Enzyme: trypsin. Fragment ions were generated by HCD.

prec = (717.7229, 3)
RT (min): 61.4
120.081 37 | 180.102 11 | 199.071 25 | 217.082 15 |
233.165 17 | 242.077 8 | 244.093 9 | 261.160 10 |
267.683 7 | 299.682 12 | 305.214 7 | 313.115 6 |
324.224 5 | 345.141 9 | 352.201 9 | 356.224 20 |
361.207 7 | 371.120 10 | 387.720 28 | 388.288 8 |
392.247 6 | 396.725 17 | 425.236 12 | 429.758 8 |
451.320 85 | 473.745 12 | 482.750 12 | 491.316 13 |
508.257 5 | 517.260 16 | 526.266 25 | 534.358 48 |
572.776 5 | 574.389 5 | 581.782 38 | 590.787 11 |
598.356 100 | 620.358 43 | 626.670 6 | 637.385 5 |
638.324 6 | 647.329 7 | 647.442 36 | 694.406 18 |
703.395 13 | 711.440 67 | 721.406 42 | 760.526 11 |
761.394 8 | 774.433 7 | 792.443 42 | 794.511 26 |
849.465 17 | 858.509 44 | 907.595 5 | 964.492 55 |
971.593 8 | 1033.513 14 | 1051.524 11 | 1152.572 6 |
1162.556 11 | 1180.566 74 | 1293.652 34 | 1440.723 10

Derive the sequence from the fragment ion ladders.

The neutral mass is 2150.147 Da for the 3+ precursor at m/z 717.7229.

The y series goes from the C-terminus, and its starting value is water plus a proton (19.018):
y1 451.320: +432.302 = K(+304.21)
y2 598.356: +147.036 = M(+15.99)
y3 711.440: +113.084 = L/I
y4 858.509: +147.069 = F
y5 971.593: +113.084 = L/I
End of the y ladder to MH+: 1179.56 = a gap that this step does not resolve

b series, reading in from the N-terminus, initial value a proton (1.007):
b1 392.247: +391.240 = S with the terminal +304.21
b2 491.316: +99.069 = V
b3 620.358: +129.042 = E
b4 721.406: +101.048 = T
b5 792.443: +71.037 = A
b6 849.465: +57.022 = G
b7 964.492: +115.027 = D
b8 1051.524: +87.032 = S
b9 1180.566: +129.042 = E
b10 1293.652: +113.086 = L/I
b11 1440.723: +147.071 = F
Remaining mass between the last b ion and MH+ - H2O: 692.42 = a gap that this step does not resolve

Match: (+304.21)-SVETAGDSELFLM(+15.99)K(+304.21), calculated mass 2150.143 Da. The mass differences alone cannot distinguish L from I.

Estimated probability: 99%
What each peak is: 598.356 y2, 451.320 y1, 1180.566 b9, 711.440 y3, 964.492 b7, 534.358 y2-CH4SO, 858.509 y4, 620.358 b3, 792.443 b5, 721.406 b4, 120.081 immonium F, 647.442 y3-CH4SO, 1293.652 b10, 794.511 y4-CH4SO, 199.071 internal SE-H2O, 356.224 y3++, 849.465 b6, 233.165 internal LF-CO, 217.082 internal SE, 1033.513 b8-H2O, 703.395 b4-H2O, 491.316 b2, 299.682 y2++, 1162.556 b9-H2O, 1051.524 b8, 1440.723 b11, 261.160 internal LF, 244.093 internal AGD, 345.141 internal TAGD, 971.593 y5, 429.758 y4++, 305.214 cleaved tag, 267.683 y2-CH4SO++, 774.433 b5-H2O, 392.247 b1, 1152.572 a9, 907.595 y5-CH4SO, 324.224 y3-CH4SO++